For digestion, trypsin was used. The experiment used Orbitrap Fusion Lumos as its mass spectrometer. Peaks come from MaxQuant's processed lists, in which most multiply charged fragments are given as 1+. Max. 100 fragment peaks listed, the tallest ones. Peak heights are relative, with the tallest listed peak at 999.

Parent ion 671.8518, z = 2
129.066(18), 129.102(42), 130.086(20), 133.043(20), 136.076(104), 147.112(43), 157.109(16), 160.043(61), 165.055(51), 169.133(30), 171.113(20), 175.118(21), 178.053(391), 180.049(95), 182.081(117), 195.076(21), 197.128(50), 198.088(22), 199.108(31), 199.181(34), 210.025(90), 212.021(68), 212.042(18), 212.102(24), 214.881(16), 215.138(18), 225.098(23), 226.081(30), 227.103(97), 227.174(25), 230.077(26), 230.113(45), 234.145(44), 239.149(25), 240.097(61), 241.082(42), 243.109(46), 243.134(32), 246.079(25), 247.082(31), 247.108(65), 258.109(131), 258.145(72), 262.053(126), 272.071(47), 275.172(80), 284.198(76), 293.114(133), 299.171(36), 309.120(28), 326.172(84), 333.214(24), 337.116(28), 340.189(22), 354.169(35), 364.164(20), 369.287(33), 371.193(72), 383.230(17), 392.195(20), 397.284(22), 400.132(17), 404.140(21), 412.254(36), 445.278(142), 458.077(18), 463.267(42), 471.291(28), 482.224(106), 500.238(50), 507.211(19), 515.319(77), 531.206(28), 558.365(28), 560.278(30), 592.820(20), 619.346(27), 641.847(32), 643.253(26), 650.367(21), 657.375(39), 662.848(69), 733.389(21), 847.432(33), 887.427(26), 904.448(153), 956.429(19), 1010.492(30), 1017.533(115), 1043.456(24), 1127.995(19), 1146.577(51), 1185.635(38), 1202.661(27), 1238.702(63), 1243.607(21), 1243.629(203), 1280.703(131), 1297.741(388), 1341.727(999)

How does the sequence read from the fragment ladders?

The neutral mass is 1341.689 Da for the 2+ precursor at m/z 671.8518.

Starting from water plus a proton (19.018), the y series reads from the C-terminus:
y1 147.112: +128.094 = K
y2 234.145: +87.033 = S
y3 333.214: +99.069 = V
y ion 619.346: +286.132 = residues not identified by this step
y ion 733.389: +114.043 = N
y ion 847.432: +114.043 = N
y ion 904.448: +57.016 = G
y ion 1017.533: +113.085 = L/I
y ion 1146.577: +129.044 = E
y ion 1243.629: +97.052 = P
Delta (MH+ - last y): 99.07 = V

Here is the b series, read from the N-terminus and starting from a proton (1.007):
b2 197.128: +196.121 = a gap that fits P + V (order open)
b3 326.172: +129.044 = E
b ion 1010.492: +684.320 = residues not identified by this step
Remainder from the last b ion to MH+ minus water: 314.19 = a gap that fits K + W (order open)

These steps get as far as VPELGNN(286.132 Da)VSK, leaving the gaps open. I and L are not distinguished.

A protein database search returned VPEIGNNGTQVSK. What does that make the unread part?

GTQ weighs 286.128, for the gap of 286.132.
The whole peptide comes to 1341.689 Da, against 1341.689 measured.

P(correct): 99%
Identified fragments: y12 (1243.629), y9 (904.448), y10 (1017.533), b3 (326.172), prec-18^2 (662.848), y11 (1146.577), b2 (197.128), y2 (234.145), y1 (147.112), y1-18 (129.102), y8 (847.432), b10 (1010.492), a2 (169.133), y6 (619.346), y9-17 (887.427), y3 (333.214), y7 (733.389), y1-17 (130.086)